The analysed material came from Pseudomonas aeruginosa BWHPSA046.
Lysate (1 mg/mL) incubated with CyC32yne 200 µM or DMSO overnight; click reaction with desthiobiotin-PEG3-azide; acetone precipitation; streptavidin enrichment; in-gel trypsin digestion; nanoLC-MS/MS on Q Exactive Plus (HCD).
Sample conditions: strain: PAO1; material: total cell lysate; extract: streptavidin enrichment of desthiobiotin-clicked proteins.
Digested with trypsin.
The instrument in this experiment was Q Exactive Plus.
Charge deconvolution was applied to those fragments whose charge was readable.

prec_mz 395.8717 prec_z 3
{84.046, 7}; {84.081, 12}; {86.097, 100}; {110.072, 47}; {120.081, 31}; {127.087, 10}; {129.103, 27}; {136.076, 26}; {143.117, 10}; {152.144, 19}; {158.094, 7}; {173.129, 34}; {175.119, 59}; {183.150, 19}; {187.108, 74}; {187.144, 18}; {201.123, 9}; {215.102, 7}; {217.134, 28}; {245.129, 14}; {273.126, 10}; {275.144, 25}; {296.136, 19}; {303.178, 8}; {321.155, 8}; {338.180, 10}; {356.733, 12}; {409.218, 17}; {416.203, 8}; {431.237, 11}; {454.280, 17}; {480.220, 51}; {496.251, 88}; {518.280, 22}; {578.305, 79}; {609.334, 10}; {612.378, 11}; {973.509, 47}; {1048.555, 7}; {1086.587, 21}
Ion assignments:
mz,ion
175.119,y1 +R
338.180,y2 +Y
409.218,y3 +A
496.251,y4 +S
609.334,y5 +L
296.136,b3 +SAH
480.220,b5 +PS
158.094,y1-NH3
321.155,y2-NH3
173.129,int(LS-CO)
201.123,int(LS)
86.097,imm. L/I
110.072,imm. H
136.076,imm. Y
Sequences that fit:
1) SAHPSPLSAYR - 0.99
Precursor error: -0.5 ppm
Bonds covered: 7 of 10
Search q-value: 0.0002
From protein: Uracil-DNA glycosylase (ung, Q9I5H9)
Protein positions: 191-201
Species: Pseudomonas aeruginosa